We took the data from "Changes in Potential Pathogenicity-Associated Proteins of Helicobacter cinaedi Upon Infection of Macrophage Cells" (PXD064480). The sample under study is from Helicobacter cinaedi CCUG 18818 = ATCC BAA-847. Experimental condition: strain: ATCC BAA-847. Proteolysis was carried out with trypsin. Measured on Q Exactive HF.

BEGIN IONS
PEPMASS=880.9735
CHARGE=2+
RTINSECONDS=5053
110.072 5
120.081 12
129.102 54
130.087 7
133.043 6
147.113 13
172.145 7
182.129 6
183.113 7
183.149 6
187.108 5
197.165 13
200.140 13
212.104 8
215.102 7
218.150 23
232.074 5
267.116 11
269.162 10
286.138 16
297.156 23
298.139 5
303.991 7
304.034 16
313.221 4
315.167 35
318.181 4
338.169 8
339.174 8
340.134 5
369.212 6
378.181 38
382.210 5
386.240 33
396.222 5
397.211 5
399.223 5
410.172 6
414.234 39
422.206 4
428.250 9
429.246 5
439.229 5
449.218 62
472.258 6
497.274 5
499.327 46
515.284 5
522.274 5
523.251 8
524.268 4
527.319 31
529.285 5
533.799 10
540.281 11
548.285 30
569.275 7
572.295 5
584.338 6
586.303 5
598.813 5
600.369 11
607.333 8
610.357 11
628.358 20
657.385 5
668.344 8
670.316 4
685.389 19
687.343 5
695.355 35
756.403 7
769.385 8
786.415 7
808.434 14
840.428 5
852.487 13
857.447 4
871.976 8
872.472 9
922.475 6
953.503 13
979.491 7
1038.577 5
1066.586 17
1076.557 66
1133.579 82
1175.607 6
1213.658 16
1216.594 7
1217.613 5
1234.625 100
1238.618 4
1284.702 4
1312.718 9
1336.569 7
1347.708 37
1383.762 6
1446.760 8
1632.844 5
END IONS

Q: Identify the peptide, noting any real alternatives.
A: KADVITGPGNIFVAC[Carbamidomethyl]AK (prob. 99%)

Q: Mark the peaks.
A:
y12	1234.63
y11	1133.58
y10	1076.56
y4	449.22
y1-H2O	129.10
a5	499.33
b4	414.23
y3	378.18
y13	1347.71
y6	695.36
b3	315.17
a4	386.24
b5	527.32
y5	548.29
b3-H2O	297.16
y2	218.15
b7	685.39
b11	1066.59
b12	1213.66
internal-ADV	286.14
y7	808.43
b2	200.14
b10	953.50
y1	147.11
immonium F	120.08
b6-H2O	610.36
b11++	533.80
b13	1312.72
b12++	607.33
internal-GPG	212.10
y1-NH3	130.09
internal-DV	215.10
b2-NH3	183.11
a2	172.15
y8	922.48
internal-ITGP	369.21
b14	1383.76
b2-H2O	182.13
immonium C(cam)	133.04
b4-H2O	396.22
y16	1632.84
internal-AC[Carbamidomethyl]	232.07
internal-DV-CO	187.11
b4-NH3	397.21
b3-NH3	298.14
internal-PGNI	382.21
internal-ADVI	399.22
b12-NH3++	598.81
internal-FVA	318.18

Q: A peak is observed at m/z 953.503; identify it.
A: You are looking at b10 at m/z 953.503, which corresponds to the first 10 residues (KADVITGPGN), charge 1+.

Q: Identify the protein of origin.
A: Histidinol dehydrogenase (hisD, A0AAI8QGV1), residues 205 to 221.